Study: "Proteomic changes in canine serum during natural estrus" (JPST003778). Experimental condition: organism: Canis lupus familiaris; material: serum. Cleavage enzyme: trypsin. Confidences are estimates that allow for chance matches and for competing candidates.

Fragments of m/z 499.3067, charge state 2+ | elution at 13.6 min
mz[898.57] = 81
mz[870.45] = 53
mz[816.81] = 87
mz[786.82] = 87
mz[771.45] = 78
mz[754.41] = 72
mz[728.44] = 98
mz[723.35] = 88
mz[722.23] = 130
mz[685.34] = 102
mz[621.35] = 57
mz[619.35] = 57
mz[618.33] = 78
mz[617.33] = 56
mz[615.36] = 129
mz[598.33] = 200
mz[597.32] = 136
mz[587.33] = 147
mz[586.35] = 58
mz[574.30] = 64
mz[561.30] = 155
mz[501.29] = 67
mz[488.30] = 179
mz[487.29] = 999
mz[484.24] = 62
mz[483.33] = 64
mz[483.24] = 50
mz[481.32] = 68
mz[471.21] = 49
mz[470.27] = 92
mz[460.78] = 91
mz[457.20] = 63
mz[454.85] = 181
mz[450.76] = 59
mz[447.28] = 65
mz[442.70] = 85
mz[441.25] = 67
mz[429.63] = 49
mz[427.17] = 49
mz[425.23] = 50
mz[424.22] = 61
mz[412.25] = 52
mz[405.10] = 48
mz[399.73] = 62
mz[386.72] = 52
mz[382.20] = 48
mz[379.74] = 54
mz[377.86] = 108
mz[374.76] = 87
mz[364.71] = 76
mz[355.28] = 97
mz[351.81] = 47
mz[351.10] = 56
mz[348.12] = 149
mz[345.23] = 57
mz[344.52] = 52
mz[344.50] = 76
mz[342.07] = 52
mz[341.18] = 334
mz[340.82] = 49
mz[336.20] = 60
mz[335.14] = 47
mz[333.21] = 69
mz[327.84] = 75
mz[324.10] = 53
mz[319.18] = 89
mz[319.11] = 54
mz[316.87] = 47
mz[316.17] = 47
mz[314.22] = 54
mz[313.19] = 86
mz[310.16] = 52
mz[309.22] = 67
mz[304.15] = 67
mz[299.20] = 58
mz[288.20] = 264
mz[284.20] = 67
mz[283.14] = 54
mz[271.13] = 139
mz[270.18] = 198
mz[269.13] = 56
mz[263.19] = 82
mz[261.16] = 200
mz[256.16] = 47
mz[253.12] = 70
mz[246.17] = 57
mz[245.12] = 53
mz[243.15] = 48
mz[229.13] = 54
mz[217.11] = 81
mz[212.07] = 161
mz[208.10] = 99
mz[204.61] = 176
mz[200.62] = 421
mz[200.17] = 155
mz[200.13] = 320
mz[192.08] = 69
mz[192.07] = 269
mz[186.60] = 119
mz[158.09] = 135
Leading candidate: VGLIQPGSVK (fair)
Assignments: b3 at 270.18, y3 at 333.21, y7(2+) at 364.71, y8-18(2+) at 412.25, y9-17(2+) at 441.25, y5-17 at 470.27, y5 at 487.29, y6-18 at 597.32, y6-17 at 598.33, y7 at 728.44